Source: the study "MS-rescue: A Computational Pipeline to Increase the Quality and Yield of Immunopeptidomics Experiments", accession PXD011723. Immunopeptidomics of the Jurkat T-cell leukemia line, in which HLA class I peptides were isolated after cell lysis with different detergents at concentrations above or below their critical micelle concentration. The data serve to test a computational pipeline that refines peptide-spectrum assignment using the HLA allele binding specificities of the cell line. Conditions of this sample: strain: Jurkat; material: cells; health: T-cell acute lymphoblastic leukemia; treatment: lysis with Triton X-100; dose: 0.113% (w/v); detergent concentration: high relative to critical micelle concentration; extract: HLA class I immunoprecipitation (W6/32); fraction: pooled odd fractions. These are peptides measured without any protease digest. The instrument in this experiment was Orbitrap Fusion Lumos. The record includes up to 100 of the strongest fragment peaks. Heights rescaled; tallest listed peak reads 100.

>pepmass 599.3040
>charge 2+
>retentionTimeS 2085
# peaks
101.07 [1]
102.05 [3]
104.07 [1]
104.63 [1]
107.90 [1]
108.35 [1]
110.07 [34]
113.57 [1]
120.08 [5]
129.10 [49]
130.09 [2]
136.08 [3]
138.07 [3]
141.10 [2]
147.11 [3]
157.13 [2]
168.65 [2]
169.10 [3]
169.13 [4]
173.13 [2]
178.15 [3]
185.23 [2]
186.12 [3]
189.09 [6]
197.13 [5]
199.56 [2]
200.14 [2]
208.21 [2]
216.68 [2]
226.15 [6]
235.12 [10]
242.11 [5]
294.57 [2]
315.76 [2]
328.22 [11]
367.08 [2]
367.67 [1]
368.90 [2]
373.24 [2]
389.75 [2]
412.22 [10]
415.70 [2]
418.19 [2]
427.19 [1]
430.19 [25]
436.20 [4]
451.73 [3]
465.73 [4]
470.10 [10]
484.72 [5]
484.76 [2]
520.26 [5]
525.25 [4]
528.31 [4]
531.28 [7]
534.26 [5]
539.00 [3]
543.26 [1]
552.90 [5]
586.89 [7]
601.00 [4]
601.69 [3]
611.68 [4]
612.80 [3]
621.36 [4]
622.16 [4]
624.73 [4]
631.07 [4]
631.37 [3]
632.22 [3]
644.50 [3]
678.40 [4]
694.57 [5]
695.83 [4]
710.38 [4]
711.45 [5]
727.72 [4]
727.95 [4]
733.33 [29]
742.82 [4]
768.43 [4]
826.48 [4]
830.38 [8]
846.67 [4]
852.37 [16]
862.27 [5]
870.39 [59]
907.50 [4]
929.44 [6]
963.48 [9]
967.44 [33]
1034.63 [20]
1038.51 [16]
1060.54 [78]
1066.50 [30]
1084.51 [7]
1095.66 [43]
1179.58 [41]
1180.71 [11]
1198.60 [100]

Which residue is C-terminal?
Residue: leucine or isoleucine (L/I).

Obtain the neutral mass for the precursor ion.
Computed: 1196.593 Da. Method: (m/z − 1.00728) × 2.

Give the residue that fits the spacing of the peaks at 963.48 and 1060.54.
A gap of 97.06 fits proline (P), residue mass 97.05.

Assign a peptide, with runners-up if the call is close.
HPYRNSDPVI
How sure: confident, 99%

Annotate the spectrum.
y3 328.22
y8 963.48
y9 1060.54
b2 235.12
b7 870.39
b8 967.44
b9 1066.50
b7-H2O 852.37
b9-NH3++ 525.25
a9 1038.51
internal PYRNSD 733.33
Imm-H 110.07
Imm-Y 136.08